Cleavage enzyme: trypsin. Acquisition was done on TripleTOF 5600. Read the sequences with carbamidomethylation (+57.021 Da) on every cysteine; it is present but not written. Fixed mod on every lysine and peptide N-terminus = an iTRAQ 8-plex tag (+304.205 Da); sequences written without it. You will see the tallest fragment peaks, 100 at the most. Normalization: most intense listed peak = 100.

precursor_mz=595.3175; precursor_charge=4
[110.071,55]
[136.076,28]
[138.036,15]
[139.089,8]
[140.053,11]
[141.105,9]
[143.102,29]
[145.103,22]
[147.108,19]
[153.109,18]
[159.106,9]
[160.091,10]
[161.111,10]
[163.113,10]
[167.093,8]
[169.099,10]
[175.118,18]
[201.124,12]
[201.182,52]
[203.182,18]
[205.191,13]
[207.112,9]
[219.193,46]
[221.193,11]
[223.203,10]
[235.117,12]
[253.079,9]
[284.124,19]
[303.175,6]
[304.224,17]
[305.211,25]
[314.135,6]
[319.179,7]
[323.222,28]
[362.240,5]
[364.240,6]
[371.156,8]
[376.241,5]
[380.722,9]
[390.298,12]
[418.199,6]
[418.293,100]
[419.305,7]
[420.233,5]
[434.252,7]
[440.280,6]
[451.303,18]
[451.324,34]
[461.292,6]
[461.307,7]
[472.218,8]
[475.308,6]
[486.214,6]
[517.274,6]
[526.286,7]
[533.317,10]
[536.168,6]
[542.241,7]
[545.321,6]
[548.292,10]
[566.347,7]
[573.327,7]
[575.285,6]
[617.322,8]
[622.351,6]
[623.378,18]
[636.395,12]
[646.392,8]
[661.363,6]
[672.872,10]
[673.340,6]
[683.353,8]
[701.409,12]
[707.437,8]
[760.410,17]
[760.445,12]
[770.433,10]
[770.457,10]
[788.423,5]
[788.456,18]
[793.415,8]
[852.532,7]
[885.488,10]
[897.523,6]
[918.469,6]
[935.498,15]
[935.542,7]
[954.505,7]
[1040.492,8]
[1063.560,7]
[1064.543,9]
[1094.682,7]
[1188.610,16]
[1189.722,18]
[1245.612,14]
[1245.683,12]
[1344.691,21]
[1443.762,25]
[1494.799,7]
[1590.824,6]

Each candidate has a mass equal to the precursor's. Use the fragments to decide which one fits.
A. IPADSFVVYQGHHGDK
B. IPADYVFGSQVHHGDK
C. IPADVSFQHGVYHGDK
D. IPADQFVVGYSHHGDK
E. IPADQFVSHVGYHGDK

(A)
Compare the matched b and y ions: 13 for A, 6 for B, 7 for C, 7 for D and 7 for E.

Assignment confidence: 99%
Fragment ions:
110.07 imm. H
136.08 imm. Y
284.12 int PAD
305.21 cleaved tag
371.16 int PADS
380.72 y4²⁺
390.30 a1
418.29 b1
451.32 y1
566.35 y2
623.38 y3
701.41 b4
760.45 a5
770.43 b5-H2O
788.46 b5
935.50 b6
954.51 y6
1064.54 y7-H2O
1245.61 y8
1344.69 y9
1443.76 y10
1590.82 y11